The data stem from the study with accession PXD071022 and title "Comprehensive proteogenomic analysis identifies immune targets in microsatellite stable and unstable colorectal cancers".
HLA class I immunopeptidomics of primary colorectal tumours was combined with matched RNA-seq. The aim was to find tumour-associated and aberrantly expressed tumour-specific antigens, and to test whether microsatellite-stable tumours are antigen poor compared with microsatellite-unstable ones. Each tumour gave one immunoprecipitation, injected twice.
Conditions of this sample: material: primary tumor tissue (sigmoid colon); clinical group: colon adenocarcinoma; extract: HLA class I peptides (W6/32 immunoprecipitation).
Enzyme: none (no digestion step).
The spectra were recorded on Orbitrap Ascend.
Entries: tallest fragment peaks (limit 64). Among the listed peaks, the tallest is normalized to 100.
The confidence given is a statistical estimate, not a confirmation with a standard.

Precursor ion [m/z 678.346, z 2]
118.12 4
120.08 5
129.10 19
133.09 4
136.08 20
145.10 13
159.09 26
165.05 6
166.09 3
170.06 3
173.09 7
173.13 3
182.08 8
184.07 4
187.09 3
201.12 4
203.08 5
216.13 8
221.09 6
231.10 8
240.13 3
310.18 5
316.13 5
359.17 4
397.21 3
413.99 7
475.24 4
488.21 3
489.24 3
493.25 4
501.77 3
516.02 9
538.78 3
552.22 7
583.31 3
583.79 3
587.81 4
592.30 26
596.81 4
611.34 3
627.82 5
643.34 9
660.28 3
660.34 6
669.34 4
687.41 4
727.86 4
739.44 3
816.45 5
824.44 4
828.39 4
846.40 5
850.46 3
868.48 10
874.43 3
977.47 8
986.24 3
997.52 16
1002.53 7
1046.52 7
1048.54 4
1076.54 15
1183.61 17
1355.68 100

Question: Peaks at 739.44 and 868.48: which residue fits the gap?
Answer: Between the peaks lies a gap of 129.04, matching glutamate (E), for which the residue mass is 129.04.

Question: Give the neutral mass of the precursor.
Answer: 1354.677 Da, the result of (m/z minus 1.00728) times 2.

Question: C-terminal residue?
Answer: Tyrosine, i.e. Y.

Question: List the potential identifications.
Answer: TAWEEKTLSKY
Estimated probability: 99%

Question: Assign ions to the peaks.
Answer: 136.08 Y immonium, 145.10 a(2), 159.09 W immonium, 173.09 b(2), 182.08 y(1), 310.18 y(2), 359.17 b(3), 397.21 y(3), 488.21 b(4), 583.31 y(9)-H2O 2+, 583.79 y(9)-NH3 2+, 587.81 b(10) 2+, 592.30 y(9) 2+, 611.34 y(5), 627.82 y(10) 2+, 669.34 p-H2O 2+, 739.44 y(6), 828.39 b(7)-H2O, 846.40 b(7), 850.46 y(7)-H2O, 868.48 y(7), 997.52 y(8), 1046.52 b(9), 1183.61 y(9)

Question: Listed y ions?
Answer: y1, y2, y3, y5, y6, y7, y8, y9 and y10.

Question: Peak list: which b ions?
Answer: b2, b3, b4, b7, b9 and b10.

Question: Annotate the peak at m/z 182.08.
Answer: m/z 182.08: y(1), the last residue (Y), charge 1+.

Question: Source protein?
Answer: Protein disulfide isomerase CRELD2 (CRELD2, Q6UXH1), residues 58 to 68.